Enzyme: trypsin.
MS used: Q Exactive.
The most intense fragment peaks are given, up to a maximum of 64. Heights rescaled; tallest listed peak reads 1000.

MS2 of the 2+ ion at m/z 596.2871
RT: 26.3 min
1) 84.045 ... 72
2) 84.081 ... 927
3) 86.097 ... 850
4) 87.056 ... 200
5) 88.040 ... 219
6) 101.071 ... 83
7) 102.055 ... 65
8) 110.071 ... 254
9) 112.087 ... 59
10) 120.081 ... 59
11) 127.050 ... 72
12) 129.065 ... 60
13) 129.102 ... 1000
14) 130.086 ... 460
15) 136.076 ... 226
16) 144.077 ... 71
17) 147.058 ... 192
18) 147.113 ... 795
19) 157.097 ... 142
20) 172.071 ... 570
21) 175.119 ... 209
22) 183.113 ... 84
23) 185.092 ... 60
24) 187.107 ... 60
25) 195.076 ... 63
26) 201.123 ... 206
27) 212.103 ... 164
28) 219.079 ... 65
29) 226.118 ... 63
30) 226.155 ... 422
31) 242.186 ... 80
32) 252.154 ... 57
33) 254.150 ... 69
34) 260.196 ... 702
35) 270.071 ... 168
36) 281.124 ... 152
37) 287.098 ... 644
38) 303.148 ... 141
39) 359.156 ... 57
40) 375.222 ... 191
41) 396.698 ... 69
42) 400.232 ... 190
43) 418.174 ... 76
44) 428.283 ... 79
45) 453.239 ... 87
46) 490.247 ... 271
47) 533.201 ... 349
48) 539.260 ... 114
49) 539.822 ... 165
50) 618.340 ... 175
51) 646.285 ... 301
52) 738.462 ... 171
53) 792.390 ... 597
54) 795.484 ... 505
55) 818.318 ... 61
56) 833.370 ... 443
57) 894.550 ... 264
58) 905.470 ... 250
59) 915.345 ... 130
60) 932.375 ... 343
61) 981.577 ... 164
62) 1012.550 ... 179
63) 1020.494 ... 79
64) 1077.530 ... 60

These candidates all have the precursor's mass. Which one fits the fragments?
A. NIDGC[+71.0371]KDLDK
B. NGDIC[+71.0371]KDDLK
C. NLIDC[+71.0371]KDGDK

Selected: B, NGDIC[+71.0371]KDDLK.

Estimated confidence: highly likely, 90%
Matched peaks: 84.08 -> imm(K-NH3) | 86.10 -> imm(L/I) | 87.06 -> a1 | 88.04 -> imm(D) | 129.10 -> y1-H2O | 130.09 -> y1-NH3 | 144.08 -> a2 | 147.11 -> y1 | 172.07 -> b2 | 242.19 -> y2-H2O | 260.20 -> y2 | 270.07 -> b3-NH3 | 287.10 -> b3 | 303.15 -> internal-C[+71.0371]K | 359.16 -> internal-KDD | 375.22 -> y3 | 396.70 -> y6++ | 418.17 -> internal-C[+71.0371]KD | 453.24 -> y7++ | 490.25 -> y4 | 533.20 -> internal-C[+71.0371]KDD | 539.26 -> y9++ | 618.34 -> y5 | 792.39 -> y6 | 905.47 -> y7 | 915.35 -> b8-NH3 | 932.38 -> b8 | 1020.49 -> y8 | 1077.53 -> y9